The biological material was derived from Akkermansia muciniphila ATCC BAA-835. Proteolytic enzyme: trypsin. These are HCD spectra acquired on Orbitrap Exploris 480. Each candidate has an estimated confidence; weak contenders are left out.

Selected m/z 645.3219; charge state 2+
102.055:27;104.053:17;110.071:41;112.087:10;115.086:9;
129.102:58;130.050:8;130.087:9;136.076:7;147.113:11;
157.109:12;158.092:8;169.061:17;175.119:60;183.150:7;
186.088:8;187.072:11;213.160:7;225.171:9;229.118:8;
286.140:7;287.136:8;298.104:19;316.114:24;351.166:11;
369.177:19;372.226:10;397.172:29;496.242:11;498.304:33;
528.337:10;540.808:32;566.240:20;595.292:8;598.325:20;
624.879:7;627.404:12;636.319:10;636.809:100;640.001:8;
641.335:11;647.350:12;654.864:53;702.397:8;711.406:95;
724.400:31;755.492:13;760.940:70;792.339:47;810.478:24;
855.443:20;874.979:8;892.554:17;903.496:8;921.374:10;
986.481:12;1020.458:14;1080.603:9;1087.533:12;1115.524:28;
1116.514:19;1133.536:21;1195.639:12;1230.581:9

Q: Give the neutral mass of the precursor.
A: By the relation M = (m/z − 1.00728) × 2, M is 1288.629 Da.

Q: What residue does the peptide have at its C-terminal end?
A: R = arginine.

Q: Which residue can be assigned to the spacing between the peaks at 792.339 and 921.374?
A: Gap 129.035: glutamate (E), residue mass 129.043.

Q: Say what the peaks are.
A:
y(1): 175.12
y(4): 566.24
y(6): 792.34
y(7): 921.37
y(8): 1020.46
y(9): 1133.54
b(4): 498.30
b(6): 724.40
b(7): 855.44
b(8): 986.48
b(9): 1115.52
y(1)-H2O: 157.11
y(1)-NH3: 158.09
y(2)-NH3: 287.14
y(9)-NH3: 1116.51
a(9): 1087.53
p-H2O 2+: 636.32
p-NH3 2+: 636.81
immonium E: 102.06
immonium M: 104.05
immonium R-NH3: 112.09

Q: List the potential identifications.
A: RLVEPEMMER - 0.99

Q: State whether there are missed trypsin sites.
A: 1 missed: after R1.

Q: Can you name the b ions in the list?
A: b4, b6, b7, b8 and b9.

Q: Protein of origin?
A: Phosphoribosylamine--glycine ligase (purD, B2UN65), residues 232 to 241.

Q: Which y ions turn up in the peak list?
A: y1, y4, y6, y7, y8 and y9.